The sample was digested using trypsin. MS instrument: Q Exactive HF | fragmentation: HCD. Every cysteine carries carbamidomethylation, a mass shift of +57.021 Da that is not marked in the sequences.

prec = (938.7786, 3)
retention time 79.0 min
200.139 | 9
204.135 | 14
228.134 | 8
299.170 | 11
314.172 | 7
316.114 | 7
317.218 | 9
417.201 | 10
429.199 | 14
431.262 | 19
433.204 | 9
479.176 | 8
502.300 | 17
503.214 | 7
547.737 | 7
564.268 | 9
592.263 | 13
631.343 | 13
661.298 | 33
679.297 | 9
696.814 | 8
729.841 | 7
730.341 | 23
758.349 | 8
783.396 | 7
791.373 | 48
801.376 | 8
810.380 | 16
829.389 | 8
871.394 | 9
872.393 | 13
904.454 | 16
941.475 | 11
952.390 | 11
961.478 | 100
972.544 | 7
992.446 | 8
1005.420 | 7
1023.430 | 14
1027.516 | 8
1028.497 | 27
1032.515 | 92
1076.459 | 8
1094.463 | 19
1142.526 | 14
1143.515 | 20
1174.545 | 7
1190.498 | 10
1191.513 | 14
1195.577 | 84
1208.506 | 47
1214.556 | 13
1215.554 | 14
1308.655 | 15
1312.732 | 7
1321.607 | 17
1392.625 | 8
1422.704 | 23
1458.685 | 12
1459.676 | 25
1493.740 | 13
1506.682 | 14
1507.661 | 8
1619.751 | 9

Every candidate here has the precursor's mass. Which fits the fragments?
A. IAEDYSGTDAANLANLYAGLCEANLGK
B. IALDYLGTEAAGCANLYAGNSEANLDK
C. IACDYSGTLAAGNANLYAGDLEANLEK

Candidate A: IAEDYSGTDAANLANLYAGLCEANLGK. A count of matched b and y ions gives 24 for A, 0 for B and 0 for C.

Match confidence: 99%
Labelled peaks: {"200.139": "internal NL-CO", "204.135": "y2", "228.134": "internal NL", "299.170": "internal ANL", "314.172": "b3", "316.114": "internal AED", "317.218": "y3", "429.199": "b4", "431.262": "y4", "479.176": "internal AEDY", "502.300": "y5", "564.268": "a5", "592.263": "b5", "631.343": "y6", "679.297": "b6", "791.373": "y7", "904.454": "y8", "952.390": "b9", "961.478": "y9", "1005.420": "b10-H2O", "1023.430": "b10", "1032.515": "y10", "1076.459": "b11-H2O", "1094.463": "b11", "1190.498": "b12-H2O", "1195.577": "y11", "1208.506": "b12", "1308.655": "y12", "1392.625": "b14", "1422.704": "y13", "1493.740": "y14", "1506.682": "b15", "1619.751": "b16"}